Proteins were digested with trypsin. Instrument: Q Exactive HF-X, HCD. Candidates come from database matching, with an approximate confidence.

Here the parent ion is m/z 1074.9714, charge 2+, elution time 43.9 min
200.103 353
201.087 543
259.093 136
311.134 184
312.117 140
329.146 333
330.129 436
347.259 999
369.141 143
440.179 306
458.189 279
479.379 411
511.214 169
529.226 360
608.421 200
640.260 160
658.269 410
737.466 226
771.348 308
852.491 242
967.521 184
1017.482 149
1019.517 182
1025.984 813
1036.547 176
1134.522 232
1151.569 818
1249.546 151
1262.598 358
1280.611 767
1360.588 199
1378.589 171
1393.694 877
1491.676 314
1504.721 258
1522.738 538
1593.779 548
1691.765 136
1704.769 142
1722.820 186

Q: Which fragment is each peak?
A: 200.10 (b3), 201.09 (internal AE), 259.09 (internal EE), 311.13 (b4-H2O), 312.12 (internal AEE-H2O), 329.15 (b4), 330.13 (internal AEE), 347.26 (y3), 440.18 (b5-H2O), 458.19 (b5), 479.38 (y4), 511.21 (b6-H2O), 529.23 (b6), 608.42 (y5), 640.26 (b7-H2O), 658.27 (b7), 737.47 (y6), 771.35 (b8), 852.49 (y7), 967.52 (y8), 1025.98 (precursor-H3PO4++), 1036.55 (y9-H3PO4), 1134.52 (y9), 1151.57 (y10-H3PO4), 1249.55 (y10), 1280.61 (y11-H3PO4), 1360.59 (y11-H2O), 1378.59 (y11), 1393.69 (y12-H3PO4), 1491.68 (y12), 1522.74 (y13-H3PO4), 1593.78 (y14-H3PO4), 1691.77 (y14), 1722.82 (y15-H3PO4)

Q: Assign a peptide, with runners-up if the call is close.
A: GAAEEAELEDS[Phospho]DDEEK[Label:2H(4)]PVK[Label:2H(4)]
Reliability: almost certain

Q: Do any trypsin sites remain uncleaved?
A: No missed sites.

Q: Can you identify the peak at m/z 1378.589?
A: Identity of m/z 1378.589: y11 - the last 11 residues (EDSDDEEKPVK), charge 1+.

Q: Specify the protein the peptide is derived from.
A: Tuftelin-interacting protein 11 (TFIP11, Q9UBB9), residues 88 to 106.